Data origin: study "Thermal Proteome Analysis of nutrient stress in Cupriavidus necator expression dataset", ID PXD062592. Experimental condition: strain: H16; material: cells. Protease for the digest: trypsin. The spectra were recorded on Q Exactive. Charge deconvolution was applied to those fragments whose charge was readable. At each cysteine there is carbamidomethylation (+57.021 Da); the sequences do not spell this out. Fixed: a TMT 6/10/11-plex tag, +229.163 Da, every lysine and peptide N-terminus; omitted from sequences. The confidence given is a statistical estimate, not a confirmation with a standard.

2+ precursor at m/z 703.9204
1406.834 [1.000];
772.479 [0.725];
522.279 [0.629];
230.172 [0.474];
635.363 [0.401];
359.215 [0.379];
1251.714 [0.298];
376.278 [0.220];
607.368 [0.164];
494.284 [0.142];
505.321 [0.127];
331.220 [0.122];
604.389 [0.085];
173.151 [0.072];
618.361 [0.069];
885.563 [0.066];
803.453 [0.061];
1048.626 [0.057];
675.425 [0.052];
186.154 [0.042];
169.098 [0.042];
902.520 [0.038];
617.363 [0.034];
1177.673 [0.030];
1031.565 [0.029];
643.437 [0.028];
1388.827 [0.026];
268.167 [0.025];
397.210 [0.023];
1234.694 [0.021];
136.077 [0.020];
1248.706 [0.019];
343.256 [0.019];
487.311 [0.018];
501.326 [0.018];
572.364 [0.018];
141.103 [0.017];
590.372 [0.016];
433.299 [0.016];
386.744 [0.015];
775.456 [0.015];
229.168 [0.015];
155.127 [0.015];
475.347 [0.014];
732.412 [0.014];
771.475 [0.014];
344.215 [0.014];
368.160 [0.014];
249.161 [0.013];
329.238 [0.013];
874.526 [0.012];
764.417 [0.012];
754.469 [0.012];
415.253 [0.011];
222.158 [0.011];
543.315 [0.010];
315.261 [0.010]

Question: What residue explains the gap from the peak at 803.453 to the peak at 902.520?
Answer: Taking the difference yields 99.067, in agreement with valine (V), residue mass 99.068.

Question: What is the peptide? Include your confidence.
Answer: EYIPAVEK (0.99)

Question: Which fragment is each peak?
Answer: 136.077 Y immonium; 141.103 int PA-CO; 169.098 int PA; 230.172 cleaved tag; 268.167 int PAV; 331.220 a1; 359.215 b1; 376.278 y1; 386.744 y5(2+); 397.210 int PAVE; 487.311 y2-H2O; 494.284 a2; 505.321 y2; 522.279 b2; 604.389 y3; 607.368 a3; 635.363 b3; 675.425 y4; 732.412 b4; 754.469 y5-H2O; 772.479 y5; 775.456 a5; 803.453 b5; 874.526 a6; 885.563 y6; 902.520 b6; 1031.565 b7; 1048.626 y7; 1406.834 precursor

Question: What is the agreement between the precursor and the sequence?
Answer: Theoretical m/z = 703.9184, thus error = +2.8 ppm.

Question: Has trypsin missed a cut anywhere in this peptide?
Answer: No site was missed.